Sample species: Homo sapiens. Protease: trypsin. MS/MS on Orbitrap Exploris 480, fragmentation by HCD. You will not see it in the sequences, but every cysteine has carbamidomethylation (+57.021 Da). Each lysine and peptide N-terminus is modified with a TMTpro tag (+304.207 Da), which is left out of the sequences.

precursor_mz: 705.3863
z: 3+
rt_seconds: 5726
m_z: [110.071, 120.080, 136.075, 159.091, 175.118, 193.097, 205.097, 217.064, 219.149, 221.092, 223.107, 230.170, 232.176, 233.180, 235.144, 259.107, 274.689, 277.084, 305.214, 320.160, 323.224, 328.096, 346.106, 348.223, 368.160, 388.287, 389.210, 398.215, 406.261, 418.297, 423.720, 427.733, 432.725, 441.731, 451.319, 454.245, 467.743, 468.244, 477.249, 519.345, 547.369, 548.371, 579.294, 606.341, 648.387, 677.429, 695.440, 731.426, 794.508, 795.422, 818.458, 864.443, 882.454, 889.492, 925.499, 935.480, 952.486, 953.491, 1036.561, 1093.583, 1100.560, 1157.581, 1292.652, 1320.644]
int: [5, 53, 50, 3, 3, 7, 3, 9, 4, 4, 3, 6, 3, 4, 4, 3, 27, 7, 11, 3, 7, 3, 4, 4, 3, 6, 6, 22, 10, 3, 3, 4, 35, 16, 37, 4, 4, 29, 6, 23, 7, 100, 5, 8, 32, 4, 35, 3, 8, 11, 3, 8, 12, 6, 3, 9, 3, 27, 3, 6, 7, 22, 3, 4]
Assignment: TIEM[+15.9949]SAFGYVFPK
Probability: 0.99
Formula: C87[13C]14H154N16[15N]4O26S
Share of listed intensity explained: 71%
Bonds covered: 12 of 12
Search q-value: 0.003
Protein match: Apolipoprotein B-100 (APOB, P04114)
Position in protein: 3264-3276
Organism: Homo sapiens
Measured neutral mass: 2113.137 Da
Annotation: 120.080 imm. F, 136.075 imm. Y, 193.097 GY-CO internal, 205.097 FG internal, 221.092 GY internal, 274.689 y2²⁺, 277.084 EM[+15.9949] internal, 305.214 cleaved tag, 320.160 GYV internal, 348.223 y3²⁺, 368.160 FGY internal, 406.261 b1, 451.319 y1, 519.345 b2, 548.371 y2, 648.387 b3, 677.429 y3-H2O, 695.440 y3, 731.426 b4-CH4SO, 794.508 y4, 795.422 b4, 818.458 b5-CH4SO, 864.443 b5-H2O, 882.454 b5, 889.492 b6-CH4SO, 925.499 a6, 935.480 b6-H2O, 953.491 b6, 1036.561 b7-CH4SO, 1093.583 b8-CH4SO, 1100.560 b7, 1157.581 b8, 1292.652 a9, 1320.644 b9